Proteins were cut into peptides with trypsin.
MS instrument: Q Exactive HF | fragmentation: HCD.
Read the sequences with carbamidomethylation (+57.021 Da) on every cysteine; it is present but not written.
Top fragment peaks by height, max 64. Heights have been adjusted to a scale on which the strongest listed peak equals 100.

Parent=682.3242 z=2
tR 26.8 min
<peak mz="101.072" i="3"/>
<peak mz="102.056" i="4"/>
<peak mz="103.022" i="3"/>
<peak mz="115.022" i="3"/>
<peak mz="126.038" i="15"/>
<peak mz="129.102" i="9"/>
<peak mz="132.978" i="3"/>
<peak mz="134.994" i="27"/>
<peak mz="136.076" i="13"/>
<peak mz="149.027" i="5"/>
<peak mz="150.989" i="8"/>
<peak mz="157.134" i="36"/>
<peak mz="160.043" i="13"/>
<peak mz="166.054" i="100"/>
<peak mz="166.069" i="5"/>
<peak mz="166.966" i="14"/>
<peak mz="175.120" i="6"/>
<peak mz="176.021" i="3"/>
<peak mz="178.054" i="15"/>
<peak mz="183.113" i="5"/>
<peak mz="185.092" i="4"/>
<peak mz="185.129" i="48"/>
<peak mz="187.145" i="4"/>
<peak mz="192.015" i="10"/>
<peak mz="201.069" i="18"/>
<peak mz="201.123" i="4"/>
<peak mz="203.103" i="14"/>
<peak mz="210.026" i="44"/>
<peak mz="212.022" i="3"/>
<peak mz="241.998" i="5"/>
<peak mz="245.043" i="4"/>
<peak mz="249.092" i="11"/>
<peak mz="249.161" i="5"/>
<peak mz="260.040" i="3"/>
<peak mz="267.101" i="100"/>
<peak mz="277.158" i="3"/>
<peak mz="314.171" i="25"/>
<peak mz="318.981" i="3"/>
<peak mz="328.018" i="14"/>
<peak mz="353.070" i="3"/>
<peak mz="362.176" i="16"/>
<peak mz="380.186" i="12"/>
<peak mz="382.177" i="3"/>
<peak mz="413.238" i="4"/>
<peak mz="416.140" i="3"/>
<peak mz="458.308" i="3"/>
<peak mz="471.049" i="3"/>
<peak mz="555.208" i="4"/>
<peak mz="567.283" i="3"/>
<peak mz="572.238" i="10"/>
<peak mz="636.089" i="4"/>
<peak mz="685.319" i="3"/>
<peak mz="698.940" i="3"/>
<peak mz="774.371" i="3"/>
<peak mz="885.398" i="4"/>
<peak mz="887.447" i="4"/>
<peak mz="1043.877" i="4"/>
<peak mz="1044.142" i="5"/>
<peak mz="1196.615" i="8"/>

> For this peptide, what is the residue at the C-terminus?
M (methionine).

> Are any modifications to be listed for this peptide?
Yes; oxidation on M13.

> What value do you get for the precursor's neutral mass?
1362.634 Da. Working: subtract the proton mass 1.00728 from the m/z, then multiply by 2.

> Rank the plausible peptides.
ALEVGNADDVLTM[+15.9949]
Conf.: 0.99
Next best: none found

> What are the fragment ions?
y1 = 166.05 | y2 = 267.10 | y3 = 380.19 | b2 = 185.13 | b3 = 314.17 | b4 = 413.24 | b9 = 885.40 | y2-CH4SO = 203.10 | y2-H2O = 249.09 | y3-H2O = 362.18 | b6-NH3 = 567.28 | a2 = 157.13 | internal-NADD = 416.14 | E immonium = 102.06

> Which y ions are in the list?
y1, y2 and y3.

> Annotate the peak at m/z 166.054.
The signal at m/z 166.054 corresponds to y1, namely the last residue (M), charge 1+.

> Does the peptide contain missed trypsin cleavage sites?
Missed cleavages: none.